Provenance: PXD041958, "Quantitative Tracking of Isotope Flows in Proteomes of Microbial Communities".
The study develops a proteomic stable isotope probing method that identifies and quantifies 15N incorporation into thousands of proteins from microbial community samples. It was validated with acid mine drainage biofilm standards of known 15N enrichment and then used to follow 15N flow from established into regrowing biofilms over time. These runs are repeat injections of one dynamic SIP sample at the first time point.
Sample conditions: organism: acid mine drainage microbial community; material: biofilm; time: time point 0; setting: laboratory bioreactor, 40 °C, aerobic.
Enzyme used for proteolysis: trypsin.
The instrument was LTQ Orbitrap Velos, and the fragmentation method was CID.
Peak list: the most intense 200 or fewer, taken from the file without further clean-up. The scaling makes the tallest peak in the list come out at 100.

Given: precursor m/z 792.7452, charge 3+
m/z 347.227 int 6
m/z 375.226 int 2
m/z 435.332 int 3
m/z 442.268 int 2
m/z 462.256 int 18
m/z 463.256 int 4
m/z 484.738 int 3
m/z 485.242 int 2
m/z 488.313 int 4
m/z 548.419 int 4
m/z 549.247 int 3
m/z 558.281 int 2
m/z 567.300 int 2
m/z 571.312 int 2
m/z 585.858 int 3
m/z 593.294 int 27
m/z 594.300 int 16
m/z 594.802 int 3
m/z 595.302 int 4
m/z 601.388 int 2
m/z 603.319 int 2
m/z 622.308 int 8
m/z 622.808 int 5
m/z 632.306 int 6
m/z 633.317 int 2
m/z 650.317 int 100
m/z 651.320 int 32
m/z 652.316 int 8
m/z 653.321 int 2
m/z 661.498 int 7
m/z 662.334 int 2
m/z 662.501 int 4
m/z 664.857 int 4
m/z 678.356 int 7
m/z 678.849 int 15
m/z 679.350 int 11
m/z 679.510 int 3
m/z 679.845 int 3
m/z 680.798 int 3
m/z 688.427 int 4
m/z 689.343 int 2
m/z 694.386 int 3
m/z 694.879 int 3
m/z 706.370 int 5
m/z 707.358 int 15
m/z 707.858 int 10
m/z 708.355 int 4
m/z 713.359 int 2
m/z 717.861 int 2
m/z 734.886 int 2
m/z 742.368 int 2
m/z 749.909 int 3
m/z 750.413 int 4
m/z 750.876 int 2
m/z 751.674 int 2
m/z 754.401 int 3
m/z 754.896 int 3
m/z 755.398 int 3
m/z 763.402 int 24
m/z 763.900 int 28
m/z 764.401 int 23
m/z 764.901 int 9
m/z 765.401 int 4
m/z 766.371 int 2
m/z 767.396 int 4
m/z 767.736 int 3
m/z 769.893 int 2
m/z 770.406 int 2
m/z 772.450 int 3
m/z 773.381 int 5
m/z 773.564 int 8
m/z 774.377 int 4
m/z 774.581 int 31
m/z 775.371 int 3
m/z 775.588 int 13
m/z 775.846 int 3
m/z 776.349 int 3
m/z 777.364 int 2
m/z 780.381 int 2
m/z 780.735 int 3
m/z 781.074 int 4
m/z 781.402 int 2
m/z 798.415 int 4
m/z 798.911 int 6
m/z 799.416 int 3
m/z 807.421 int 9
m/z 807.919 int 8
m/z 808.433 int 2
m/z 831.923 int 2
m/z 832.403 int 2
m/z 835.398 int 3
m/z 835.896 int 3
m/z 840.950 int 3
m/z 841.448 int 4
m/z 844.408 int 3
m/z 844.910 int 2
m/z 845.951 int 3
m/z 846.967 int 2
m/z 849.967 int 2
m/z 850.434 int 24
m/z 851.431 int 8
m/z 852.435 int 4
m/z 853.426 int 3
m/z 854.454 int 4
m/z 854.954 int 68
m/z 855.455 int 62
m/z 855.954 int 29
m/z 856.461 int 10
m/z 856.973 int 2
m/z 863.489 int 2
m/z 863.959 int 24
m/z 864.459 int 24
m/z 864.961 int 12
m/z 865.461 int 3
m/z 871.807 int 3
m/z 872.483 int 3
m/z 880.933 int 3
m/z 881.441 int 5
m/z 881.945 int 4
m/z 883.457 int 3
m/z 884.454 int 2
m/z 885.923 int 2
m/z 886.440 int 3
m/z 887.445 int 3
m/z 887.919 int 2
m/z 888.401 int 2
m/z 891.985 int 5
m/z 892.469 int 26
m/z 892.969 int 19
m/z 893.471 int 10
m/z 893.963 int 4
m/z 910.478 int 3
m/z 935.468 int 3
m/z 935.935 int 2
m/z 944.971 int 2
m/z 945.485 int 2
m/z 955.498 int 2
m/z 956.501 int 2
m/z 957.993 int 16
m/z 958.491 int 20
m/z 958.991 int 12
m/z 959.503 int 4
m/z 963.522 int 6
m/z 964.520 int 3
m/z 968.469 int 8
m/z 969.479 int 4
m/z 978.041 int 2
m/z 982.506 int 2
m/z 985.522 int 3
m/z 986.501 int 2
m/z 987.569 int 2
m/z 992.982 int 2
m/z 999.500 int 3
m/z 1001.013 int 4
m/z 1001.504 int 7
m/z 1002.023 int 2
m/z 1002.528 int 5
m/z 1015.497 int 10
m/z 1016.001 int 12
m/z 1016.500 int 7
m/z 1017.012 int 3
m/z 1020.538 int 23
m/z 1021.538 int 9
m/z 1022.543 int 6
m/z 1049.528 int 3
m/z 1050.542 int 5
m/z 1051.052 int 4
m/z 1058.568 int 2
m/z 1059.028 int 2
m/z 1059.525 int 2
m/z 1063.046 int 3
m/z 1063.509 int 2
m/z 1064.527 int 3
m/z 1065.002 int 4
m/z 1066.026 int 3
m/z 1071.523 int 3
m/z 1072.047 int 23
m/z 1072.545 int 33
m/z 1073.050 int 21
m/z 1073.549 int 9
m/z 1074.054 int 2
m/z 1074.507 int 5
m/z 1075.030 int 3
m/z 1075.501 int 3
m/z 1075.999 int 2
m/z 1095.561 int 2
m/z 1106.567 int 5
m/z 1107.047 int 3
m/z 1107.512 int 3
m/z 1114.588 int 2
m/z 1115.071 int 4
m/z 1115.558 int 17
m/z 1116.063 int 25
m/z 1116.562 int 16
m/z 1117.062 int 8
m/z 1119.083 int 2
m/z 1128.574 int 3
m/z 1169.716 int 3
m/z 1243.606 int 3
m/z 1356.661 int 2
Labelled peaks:
347.227	y3
442.268	internal IKEA
462.256	y4
463.256	y4 isotope
558.281	b5
593.294	y5
594.300	y5 isotope
595.302	y5 2nd isotope
622.308	b11^2
622.808	b11^2 isotope
632.306	y6-18
650.317	y6
651.320	y6 isotope
678.849	b12^2
679.350	b12^2 isotope
679.845	b12^2 2nd isotope
689.343	y13^2
707.358	b13^2
707.858	b13^2 isotope
708.355	b13^2 2nd isotope
754.896	b14-18^2
755.398	b14-18^2 isotope
763.402	y7
763.900	b14^2
764.401	b14^2 isotope
764.901	b14^2 2nd isotope
765.401	b14^2 3rd isotope
798.415	b15-18^2
798.911	b15-17^2
799.416	b15-17^2 isotope
807.421	b15^2
807.919	b15^2 isotope
850.434	y8
851.431	y8 isotope
852.435	y8 2nd isotope
854.954	b16-18^2
855.455	b16-18^2 isotope
855.954	b16-18^2 2nd isotope
856.461	b16-18^2 3rd isotope
863.959	b16^2
864.459	b16^2 isotope
864.961	b16^2 2nd isotope
865.461	b16^2 3rd isotope
883.457	b17-18^2
886.440	b8
887.445	b8 isotope
892.469	b17^2
892.969	b17^2 isotope
893.471	b17^2 2nd isotope
957.993	b18^2
958.491	b18^2 isotope
958.991	b18^2 2nd isotope
963.522	y9
964.520	y9 isotope
982.506	b9-17
1002.528	y10-18
1015.497	b19^2
1016.001	b19^2 isotope
1016.500	b19^2 2nd isotope
1020.538	y10
1021.538	y10 isotope
1022.543	y10 2nd isotope
1063.046	b20-18^2
1072.047	b20^2
1072.545	b20^2 isotope
1073.050	b20^2 2nd isotope
1073.549	b20^2 3rd isotope
1106.567	b21-18^2
1107.047	b21-17^2
1115.558	b21^2
1116.063	b21^2 isotope
1116.562	b21^2 2nd isotope
1117.062	b21^2 3rd isotope
1128.574	b10
1243.606	b11
Likeliest peptide: SLDEIKEALEN(deam)IGLSLGMDLSK (secure)
Monoisotopic mass: 2375.2142 Da
Mass error: -0.2 ppm
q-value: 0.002
Neutral mass: 2375.214 Da